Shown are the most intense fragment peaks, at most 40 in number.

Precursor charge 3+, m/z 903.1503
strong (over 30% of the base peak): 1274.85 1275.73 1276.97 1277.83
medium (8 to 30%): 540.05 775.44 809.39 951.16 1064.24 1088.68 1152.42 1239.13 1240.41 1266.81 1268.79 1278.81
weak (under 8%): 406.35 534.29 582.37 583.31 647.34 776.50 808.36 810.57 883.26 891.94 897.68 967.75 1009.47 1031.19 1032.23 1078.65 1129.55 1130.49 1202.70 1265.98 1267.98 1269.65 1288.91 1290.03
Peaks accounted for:
mz,ion
582.37,y2 +MK(+304.21)
808.36,y4 +PE
540.05,y6++ +NR
1031.19,y14++
406.35,b1 +(+304.21)-T
534.29,b2 +Q
647.34,b3 +L
775.44,b4 +Q
1009.47,b6 +SF
Ranked matches:
1) (+304.21)-TQLQSFSQYIENRPEMK(+304.21), probability 90%
Calculated monoisotopic mass: 2706.4296 Da
Precursor error: -0.2 ppm
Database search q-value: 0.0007
Protein match: EH domain-binding protein 1 (EHBP1, Q8NDI1)
Position in protein: 1015-1031

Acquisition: Source species: Homo sapiens. Conditions of this sample: strain: neuroblastoma cell line expressing inducible ALK-BirA*; material: cells; extract: streptavidin pull-down of biotinylated proteins. Protease: trypsin. The instrument was Orbitrap Fusion Lumos, and the fragmentation method was CID. Low-resolution MS/MS; allow 0.5 m/z on fragment masses.